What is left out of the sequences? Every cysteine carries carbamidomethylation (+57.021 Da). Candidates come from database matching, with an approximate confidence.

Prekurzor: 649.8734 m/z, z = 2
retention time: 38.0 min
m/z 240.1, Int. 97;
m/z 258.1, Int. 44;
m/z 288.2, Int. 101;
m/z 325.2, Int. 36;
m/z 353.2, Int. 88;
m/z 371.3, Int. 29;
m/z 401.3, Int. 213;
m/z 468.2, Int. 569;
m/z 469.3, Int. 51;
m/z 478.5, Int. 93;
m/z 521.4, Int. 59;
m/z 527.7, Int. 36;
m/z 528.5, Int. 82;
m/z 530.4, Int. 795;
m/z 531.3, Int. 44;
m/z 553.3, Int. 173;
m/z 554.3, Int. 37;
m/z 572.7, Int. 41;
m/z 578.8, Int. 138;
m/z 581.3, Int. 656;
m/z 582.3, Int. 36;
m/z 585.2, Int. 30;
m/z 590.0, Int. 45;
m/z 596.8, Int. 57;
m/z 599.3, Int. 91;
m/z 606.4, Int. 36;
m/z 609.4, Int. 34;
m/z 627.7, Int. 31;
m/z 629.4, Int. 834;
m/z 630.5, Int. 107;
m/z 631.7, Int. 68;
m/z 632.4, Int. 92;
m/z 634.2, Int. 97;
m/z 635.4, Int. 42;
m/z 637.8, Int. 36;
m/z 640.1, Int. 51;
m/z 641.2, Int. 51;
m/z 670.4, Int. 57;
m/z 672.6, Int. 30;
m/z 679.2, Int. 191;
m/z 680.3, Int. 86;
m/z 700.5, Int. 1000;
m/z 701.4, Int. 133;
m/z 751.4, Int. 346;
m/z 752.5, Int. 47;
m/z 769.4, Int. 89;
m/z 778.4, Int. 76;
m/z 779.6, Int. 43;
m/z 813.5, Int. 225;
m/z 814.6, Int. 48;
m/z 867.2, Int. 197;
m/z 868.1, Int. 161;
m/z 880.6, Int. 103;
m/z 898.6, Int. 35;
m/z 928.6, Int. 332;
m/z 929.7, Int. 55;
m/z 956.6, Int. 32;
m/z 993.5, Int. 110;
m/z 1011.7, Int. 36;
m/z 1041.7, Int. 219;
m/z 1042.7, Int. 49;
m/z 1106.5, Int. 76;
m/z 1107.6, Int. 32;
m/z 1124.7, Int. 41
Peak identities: b2-18 at 240.1 | b2 at 258.1 | y2 at 288.2 | b3-18 at 353.2 | b3 at 371.3 | y3 at 401.3 | b4-18 at 468.2 | y9^2 at 521.4 | y4 at 530.4 | y4 isotope at 531.3 | b5-18 at 581.3 | b5 at 599.3 | y5 at 629.4 | y5 isotope at 630.5 | b6 at 670.4 | y6 at 700.5 | y6 isotope at 701.4 | b7-18 at 751.4 | b7 at 769.4 | y7 at 813.5 | y7 isotope at 814.6 | b8-18 at 880.6 | b8 at 898.6 | y8 at 928.6 | y8 isotope at 929.7 | b9-18 at 993.5 | b9 at 1011.7 | y9 at 1041.7 | y9 isotope at 1042.7 | b10 at 1124.7
Candidate sequences:
1) EQLDLAVELLR - 99%
Mods: none
Chemical formula: C57H99N15O19
Mass error: +6.2 ppm
Share of listed intensity explained: 74%
Bond coverage: 9 of 10
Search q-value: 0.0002
Neutral mass: 1297.732 Da

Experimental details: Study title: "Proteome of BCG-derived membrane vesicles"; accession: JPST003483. The sample was taken from Mycobacterium tuberculosis variant bovis BCG. Protease used: trypsin. Acquired on LTQ Orbitrap Velos Pro. Fragment m/z values are accurate only to about 0.5.